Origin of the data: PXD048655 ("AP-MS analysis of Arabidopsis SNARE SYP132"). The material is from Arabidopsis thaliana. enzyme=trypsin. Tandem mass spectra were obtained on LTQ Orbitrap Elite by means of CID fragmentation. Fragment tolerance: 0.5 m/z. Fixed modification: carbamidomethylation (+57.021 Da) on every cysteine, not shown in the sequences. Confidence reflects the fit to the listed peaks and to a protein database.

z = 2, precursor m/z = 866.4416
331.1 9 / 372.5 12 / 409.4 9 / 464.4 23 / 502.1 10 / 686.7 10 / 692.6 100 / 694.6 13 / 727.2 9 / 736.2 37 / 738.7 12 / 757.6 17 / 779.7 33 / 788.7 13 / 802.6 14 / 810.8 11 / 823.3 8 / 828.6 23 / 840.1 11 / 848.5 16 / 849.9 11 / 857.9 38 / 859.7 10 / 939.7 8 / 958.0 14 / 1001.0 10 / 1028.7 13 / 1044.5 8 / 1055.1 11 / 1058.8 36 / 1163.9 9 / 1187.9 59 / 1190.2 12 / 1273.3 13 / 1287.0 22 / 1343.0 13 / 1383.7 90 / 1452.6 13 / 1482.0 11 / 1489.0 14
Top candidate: SSSSPVETEAAQVSKPK
ID confidence: 0.99
Alternative assignments: nothing close
Modifications: none; Calculated monoisotopic mass: 1730.8687 Da; Share of listed intensity explained: 63%; Bonds covered: 12 of 16; Specificity: one end was not made by the enzyme
Peaks accounted for:
331.1 9 = b4-H2O / 372.5 12 = y3 / 409.4 9 = ? / 464.4 23 = ? / 502.1 10 = ? / 686.7 10 = y6 / 692.6 100 = y13²⁺ / 694.6 13 = ? / 727.2 9 = y14-H2O²⁺ / 736.2 37 = y14²⁺ / 738.7 12 = ? / 757.6 17 = y7 / 779.7 33 = y15²⁺ / 788.7 13 = ? / 802.6 14 = ? / 810.8 11 = y8-H2O / 823.3 8 = y16²⁺ / 828.6 23 = y8 / 840.1 11 = ? / 848.5 16 = ? / 849.9 11 = ? / 857.9 38 = ? / 859.7 10 = ? / 939.7 8 = y9-H2O / 958.0 14 = ? / 1001.0 10 = ? / 1028.7 13 = b11-H2O / 1044.5 8 = ? / 1055.1 11 = ? / 1058.8 36 = y10 / 1163.9 9 = ? / 1187.9 59 = y11 / 1190.2 12 = ? / 1273.3 13 = ? / 1287.0 22 = y12 / 1343.0 13 = ? / 1383.7 90 = y13 / 1452.6 13 = ? / 1482.0 11 = ? / 1489.0 14 = b15